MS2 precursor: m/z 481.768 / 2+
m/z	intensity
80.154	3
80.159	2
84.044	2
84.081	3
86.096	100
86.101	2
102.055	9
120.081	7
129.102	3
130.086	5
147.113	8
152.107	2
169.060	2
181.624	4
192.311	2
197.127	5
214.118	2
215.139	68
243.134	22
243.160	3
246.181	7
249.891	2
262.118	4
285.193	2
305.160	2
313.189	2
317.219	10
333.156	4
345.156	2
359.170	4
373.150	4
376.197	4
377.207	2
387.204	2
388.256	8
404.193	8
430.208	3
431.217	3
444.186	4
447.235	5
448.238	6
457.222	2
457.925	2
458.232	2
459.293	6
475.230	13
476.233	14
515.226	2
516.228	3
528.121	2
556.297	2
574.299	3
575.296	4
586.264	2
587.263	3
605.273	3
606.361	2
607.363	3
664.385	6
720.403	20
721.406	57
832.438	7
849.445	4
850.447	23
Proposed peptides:
* LEGGFAAAVK | 0.99
Mods: none; Matched intensity: 57%; Bonds covered: 8 of 9; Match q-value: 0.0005
Annotated peaks:
86.096: L/I immonium
215.139: a2
243.134: b2
720.403: y8
317.219: y3
102.055: E immonium
147.113: y1
388.256: y4
120.081: F immonium
246.181: y2
459.293: y5
130.086: y1-NH3
333.156: int GGFA
262.118: int GGF
849.445: y9
129.102: y1-H2O
84.081: K-NH3 immonium
84.044: E-H2O immonium
214.118: int AAA
606.361: y6
313.189: int AAAV

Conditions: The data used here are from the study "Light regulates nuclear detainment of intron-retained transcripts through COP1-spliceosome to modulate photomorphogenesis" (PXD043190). Sample source (organism): Arabidopsis thaliana. Sample conditions: genotype: DCS3 overexpression (HA tag); treatment: immunoprecipitation bait DCS3 (HA tag). Proteolysis: trypsin. The mass spectrometer used was Orbitrap Fusion, with HCD as the fragmentation method.